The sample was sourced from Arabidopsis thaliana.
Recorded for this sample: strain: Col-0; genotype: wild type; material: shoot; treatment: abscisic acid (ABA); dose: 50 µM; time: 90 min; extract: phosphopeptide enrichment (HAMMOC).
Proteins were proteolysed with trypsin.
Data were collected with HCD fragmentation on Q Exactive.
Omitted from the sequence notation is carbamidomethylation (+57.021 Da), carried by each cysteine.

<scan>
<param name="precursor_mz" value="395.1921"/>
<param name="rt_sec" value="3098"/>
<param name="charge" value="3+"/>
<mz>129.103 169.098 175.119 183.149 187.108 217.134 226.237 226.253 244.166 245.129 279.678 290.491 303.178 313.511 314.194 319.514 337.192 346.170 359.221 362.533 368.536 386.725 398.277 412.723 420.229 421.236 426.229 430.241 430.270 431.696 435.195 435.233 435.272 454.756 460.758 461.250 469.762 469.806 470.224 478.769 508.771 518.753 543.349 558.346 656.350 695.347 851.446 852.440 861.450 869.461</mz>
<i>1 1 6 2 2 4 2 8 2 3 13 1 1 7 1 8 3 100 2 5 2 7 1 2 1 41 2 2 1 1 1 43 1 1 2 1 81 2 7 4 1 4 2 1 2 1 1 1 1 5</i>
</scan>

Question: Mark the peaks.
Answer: 175.119 (y1 +R), 558.346 (y4 +NIR), 279.678 (y4++), 337.192 (y5++ +D), 386.725 (y6++ +V), 470.224 (y7++ +S[Phospho]), 518.753 (y8++ +P), 346.170 (y8+++), 245.129 (b2 +FP), 314.194 (y2-NH3), 656.350 (y5-NH3), 421.236 (y7-H3PO4++), 469.762 (y8-H3PO4++), 217.134 (a2), 362.533 (parent-H3PO4+++)

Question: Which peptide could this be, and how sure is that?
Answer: FPS[Phospho]VDNIRR (secure, 99%)